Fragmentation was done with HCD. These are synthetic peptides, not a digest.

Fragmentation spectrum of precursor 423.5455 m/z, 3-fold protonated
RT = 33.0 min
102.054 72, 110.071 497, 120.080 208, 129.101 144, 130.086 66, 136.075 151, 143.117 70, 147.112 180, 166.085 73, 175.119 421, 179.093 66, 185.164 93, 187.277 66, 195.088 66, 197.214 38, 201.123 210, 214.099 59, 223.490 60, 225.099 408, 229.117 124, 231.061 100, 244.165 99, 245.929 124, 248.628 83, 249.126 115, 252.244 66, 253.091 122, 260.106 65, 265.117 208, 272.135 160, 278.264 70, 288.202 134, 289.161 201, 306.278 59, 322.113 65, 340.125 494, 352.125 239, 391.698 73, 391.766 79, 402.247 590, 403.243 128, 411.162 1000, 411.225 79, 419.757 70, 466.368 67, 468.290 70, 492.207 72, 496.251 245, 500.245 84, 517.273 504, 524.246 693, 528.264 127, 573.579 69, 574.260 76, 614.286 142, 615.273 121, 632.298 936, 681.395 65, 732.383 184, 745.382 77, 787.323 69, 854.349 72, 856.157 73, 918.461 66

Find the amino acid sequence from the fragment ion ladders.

The neutral mass calculated from the precursor m/z 423.5455 and charge 3+ is 1267.615 Da.

y ladder, starting at 19.018 for water plus a proton, read from the C-terminus:
y1 175.119: +156.101 = R
y2 289.161: +114.042 = N
y3 402.247: +113.086 = L/I
y4 517.273: +115.026 = D
y5 632.298: +115.025 = D
y6 745.382: +113.084 = L/I
MH+ exceeds the last y ion by 523.24, corresponding to residues not identified by this step

Here is the b series, read from the N-terminus and starting from a proton (1.007):
b2 225.099: +224.092 = tentatively H + S, order unknown
b3 340.125: +115.026 = D
b4 411.162: +71.037 = A
b5 524.246: +113.084 = L/I

Putting the steps together: [gap 224.092]DALLDDLNR. This is not a full sequence. Each L may be isoleucine.

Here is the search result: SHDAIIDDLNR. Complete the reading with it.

224.092 = SH (calculated 224.091)
Its calculated mass is 1267.616 Da, and the precursor gives 1267.615.

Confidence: 0.99
Peak annotations: 110.07 -> imm H | 175.12 -> y1 | 201.12 -> int. ID-CO | 225.10 -> b2 | 229.12 -> int. ID | 231.06 -> int. DD | 253.09 -> int. HD | 272.14 -> y2-NH3 | 289.16 -> y2 | 322.11 -> b3-H2O | 340.13 -> b3 | 402.25 -> y3 | 411.16 -> b4 | 496.25 -> a5 | 500.25 -> y4-NH3 | 517.27 -> y4 | 524.25 -> b5 | 614.29 -> y5-H2O | 615.27 -> y5-NH3 | 632.30 -> y5 | 745.38 -> y6